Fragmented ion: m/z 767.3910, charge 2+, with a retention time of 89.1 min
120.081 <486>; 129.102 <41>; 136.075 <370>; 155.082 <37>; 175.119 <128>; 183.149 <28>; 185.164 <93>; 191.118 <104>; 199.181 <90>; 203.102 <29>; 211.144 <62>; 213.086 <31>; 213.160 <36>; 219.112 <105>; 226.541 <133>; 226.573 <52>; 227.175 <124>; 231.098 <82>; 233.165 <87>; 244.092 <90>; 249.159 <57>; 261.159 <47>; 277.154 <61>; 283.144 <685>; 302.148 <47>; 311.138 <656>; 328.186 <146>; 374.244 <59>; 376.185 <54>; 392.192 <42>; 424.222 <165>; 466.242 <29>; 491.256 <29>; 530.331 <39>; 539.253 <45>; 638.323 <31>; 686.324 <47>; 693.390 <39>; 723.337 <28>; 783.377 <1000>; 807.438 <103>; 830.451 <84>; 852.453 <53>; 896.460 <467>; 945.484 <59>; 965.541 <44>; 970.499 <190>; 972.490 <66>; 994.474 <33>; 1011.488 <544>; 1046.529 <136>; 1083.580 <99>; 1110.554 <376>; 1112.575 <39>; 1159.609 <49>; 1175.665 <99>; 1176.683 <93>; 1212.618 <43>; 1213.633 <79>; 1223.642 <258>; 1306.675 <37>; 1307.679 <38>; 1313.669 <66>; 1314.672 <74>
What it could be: {"FYLVDLPGYGYAR": "99%"}
Theoretical neutral mass: 1532.7664 Da
Error: +0.7 ppm
Matched intensity: 68%
Cleavages seen: 8 of 12
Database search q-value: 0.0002
Protein match: Probable GTP-binding protein EngB (engB, H9UA13)
Protein positions: 74-86
Neutral mass: 1532.767 Da
Order not shown by the fragments: F1-Y2, G8-Y9, G10-A12
Fragment assignments: 783.377 (y7+), 283.144 (a2+), 311.138 (b2+), 1011.488 (y9+), 120.081 (imm(F)), 896.460 (y8+), 1110.554 (y10+), 136.075 (imm(Y)), 1223.642 (y11+), 424.222 (b3+), 328.186 (int. LVD), 175.119 (y1+), 185.164 (int. LV-CO), 830.451 (b7-H2O+), 211.144 (int. LP), 277.154 (int. YL), 249.159 (int. YL-CO), 686.324 (y6+), 392.192 (y7++), 155.082 (int. PG), 213.160 (int. LV), 638.323 (b5+), 466.242 (y4+), 183.149 (int. LP-CO)
Apparently also in the isolation window: FATELYNYLIER, charge 2, m/z 766.39; its peaks: 219.112 (b2+), 530.331 (y4+), 693.390 (y5+), 807.438 (y6+), 970.499 (y7+), 1083.580 (y8+), 1212.618 (y9+), 1313.669 (y10+)

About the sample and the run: Species sampled: Fervidobacterium pennivorans DSM 9078. Conditions of this sample: strain: DSM 9078; genome: CP003260. Proteins were digested with trypsin. Which instrument? Orbitrap Exploris 480.